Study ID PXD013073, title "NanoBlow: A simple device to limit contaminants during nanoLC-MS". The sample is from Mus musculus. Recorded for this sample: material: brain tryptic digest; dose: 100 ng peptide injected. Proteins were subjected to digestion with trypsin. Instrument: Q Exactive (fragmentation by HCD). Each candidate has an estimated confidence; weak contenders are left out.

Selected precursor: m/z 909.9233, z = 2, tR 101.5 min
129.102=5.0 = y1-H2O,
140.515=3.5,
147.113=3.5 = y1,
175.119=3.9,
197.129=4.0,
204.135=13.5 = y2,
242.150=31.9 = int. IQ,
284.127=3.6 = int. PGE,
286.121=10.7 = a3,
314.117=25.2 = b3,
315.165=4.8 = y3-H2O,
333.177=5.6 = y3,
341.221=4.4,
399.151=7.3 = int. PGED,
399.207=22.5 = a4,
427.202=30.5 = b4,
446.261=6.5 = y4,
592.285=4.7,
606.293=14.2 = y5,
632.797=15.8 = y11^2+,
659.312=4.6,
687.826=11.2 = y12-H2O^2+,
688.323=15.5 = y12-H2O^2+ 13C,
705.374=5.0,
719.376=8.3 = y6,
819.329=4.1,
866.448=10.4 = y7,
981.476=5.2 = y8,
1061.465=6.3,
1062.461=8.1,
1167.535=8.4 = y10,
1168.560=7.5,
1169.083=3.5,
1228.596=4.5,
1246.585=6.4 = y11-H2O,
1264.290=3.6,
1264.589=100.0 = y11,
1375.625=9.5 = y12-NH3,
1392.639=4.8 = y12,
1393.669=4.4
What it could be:
- C(pyrocam)GIIQPGEDFLC(cam)LEGK (moderate)